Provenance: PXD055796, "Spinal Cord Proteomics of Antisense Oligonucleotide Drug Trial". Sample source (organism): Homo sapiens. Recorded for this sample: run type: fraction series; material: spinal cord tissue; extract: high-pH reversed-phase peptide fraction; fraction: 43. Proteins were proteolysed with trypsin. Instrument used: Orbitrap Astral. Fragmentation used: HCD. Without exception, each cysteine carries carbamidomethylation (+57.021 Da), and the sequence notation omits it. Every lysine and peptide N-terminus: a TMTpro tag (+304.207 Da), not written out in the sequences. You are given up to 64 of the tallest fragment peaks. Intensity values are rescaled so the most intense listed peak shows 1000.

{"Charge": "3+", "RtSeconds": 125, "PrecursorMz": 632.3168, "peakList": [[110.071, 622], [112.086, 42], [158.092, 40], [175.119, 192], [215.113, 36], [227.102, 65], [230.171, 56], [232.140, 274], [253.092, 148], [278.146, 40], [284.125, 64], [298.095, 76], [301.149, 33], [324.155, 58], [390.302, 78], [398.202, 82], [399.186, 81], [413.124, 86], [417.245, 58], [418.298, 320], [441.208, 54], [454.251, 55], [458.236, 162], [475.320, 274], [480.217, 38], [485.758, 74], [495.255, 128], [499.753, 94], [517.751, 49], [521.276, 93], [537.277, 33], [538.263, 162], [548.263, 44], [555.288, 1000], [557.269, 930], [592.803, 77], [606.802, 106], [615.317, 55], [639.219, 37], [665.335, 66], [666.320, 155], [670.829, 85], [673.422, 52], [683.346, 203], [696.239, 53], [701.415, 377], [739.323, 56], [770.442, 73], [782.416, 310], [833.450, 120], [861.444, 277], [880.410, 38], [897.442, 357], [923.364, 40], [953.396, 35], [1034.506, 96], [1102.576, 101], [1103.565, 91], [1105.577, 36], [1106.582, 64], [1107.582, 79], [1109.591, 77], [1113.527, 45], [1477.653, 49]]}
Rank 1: IGPECHDVQPPEGR (confident)
Modifications: only the fixed ones | Molecular formula: C74[13C]7H128N22[15N]2O26S | Monoisotopic mass: 1893.9328 Da | Precursor mass error: -2.2 ppm | Share of listed intensity explained: 84% | Bond coverage: 11 of 13 | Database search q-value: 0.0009 | Protein match: Pleckstrin homology domain-containing family B member 1 (PLEKHB1, Q9UF11) | Measured neutral mass: 1893.929 Da
Annotated peaks: 555.288 y5, 557.269 b7++, 110.071 imm H, 701.415 b4, 897.442 y8, 418.298 b1, 782.416 y7, 861.444 b5, 232.140 y2, 475.320 b2, 683.346 y6, 175.119 y1, 458.236 y4, 538.263 y5-NH3, 666.320 y6-NH3, 253.092 HD internal, 833.450 a5, 606.802 b8++, 1034.506 y9, 499.753 b6++, 413.124 CHD internal, 670.829 b9++, 390.302 a1, 298.095 CH internal, 665.335 y6-H2O, 227.102 PE internal, 284.125 GPE internal, 324.155 PPE internal, 739.323 y13++, 441.208 y4-NH3, 673.422 a4, 517.751 y9++, 1477.653 y13, 1113.527 b7, 548.263 b7-H2O++, 112.086 imm R-NH3, 278.146 y5++, 158.092 y1-NH3, 480.217 HDVQ internal, 880.410 y8-NH3, 639.219 PECHD internal, 215.113 y2-NH3, 537.277 y5-H2O